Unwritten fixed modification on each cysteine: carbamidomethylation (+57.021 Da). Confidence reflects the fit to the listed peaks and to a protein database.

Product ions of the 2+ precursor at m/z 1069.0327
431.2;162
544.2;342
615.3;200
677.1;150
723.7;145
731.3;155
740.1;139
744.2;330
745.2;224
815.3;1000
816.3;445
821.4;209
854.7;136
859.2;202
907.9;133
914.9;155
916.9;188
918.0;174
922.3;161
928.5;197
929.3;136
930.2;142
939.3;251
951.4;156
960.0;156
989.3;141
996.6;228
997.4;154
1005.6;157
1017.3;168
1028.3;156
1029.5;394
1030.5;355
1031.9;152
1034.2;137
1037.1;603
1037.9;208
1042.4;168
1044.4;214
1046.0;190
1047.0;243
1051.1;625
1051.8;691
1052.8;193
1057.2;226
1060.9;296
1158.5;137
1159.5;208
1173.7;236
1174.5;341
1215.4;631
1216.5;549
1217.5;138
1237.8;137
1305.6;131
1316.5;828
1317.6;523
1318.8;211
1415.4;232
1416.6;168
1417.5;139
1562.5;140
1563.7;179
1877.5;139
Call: LM[+15.9949]GEQFVTGETIAEALANAR
P(correct): 0.99
Chemical formula: C91H149N25O32S
Intensity explained: 38%
Backbone bonds with an ion: 10 of 19
Protein match: Bifunctional protein PutA (putA, P09546)
Protein positions: 254-273
Species: Escherichia coli
Stretches of unproven order: L1-V7, A17-R20
Marked peaks:
431.2 y4+
544.2 y5+
615.3 y6+
744.2 y7+
815.3 y8+
816.3 y8+ 13C
922.3 b8+
928.5 y9+
929.3 y9+ 13C
951.4 a9+
1029.5 y10+
1158.5 y11+
1215.4 y12+
1216.5 y12+ 13C
1305.6 b12-NH3+
1316.5 y13+
1317.6 y13+ 13C

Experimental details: The sample analysed here came from Escherichia coli. Sample details: method: C18 nanoLC, Orbitrap Fusion Lumos, positive mode, DDA CID. Digestion protease: trypsin. Fragmentation by CID. Fragment masses are of low resolution, good to about 0.5 m/z.